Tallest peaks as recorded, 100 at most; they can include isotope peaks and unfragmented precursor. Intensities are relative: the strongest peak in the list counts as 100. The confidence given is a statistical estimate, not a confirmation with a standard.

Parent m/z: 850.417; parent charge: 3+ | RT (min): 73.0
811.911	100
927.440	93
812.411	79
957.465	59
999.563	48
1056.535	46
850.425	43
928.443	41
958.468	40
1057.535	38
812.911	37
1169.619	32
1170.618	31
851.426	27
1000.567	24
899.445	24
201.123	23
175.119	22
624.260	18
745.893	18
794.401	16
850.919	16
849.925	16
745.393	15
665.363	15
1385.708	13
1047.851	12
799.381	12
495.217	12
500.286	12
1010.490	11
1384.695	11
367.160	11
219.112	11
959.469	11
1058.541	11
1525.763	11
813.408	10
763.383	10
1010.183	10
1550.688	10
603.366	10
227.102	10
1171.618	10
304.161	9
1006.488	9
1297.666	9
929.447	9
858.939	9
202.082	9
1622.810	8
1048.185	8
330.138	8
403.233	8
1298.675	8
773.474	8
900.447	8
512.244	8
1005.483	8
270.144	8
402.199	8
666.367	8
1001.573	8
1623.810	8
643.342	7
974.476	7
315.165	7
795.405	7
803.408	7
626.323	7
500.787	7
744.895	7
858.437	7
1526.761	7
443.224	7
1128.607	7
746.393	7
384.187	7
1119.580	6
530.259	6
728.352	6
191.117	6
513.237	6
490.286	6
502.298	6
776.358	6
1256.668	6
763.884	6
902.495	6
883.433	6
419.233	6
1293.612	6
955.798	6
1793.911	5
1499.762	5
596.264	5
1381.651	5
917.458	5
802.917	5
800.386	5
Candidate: WRAGEQAQPPGDQEPEAVLAMLR (fairly confident, 90%)
Mods: none | Monoisotopic mass: 2548.2493 Da | Matched intensity: 50% | Backbone bonds with an ion: 12 of 22 | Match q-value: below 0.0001 | From protein: Integrator complex assembly factor BRAT1 (BRAT1, Q6PJG6) | Protein positions: 755-777 | Organism: Homo sapiens
Fragment ions: y1 175.119, y4 490.286, y5 603.366, y7 773.474, y8 902.495, y9 999.563, y9++ 500.286, y10 1128.607, y11 1256.668, y14 1525.763, y14++ 763.383, y15 1622.810, y15++ 811.911, b6 728.352, b7 799.381, b8 927.440, b12 1293.612, b14 1550.688, y15-H2O++ 802.917, y15-NH3++ 803.408, b9-H2O 1006.488, a8 899.445, precursor+++ 850.425, int. PPGD 367.160, int. PPGDQ 495.217, int. PPGDQE 624.260, y9++ M+1 500.787, y14++ M+1 763.884, b7 M+1 800.386, y15++ M+1 812.411, y15++ M+2 812.911, y15++ M+3 813.408, a8 M+1 900.447, b8 M+1 928.443, b8 M+2 929.447, y9 M+1 1000.567, y9 M+2 1001.573, y14 M+1 1526.761, y15 M+1 1623.810

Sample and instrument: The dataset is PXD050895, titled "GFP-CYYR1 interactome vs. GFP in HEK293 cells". The sample was prepared from Homo sapiens. Conditions of this sample: strain: HEK293; material: cell lysate; extract: GFP-Trap affinity pull-down. Digestion protease: trypsin. Fragment spectra were generated by HCD and measured on Q Exactive HF-X.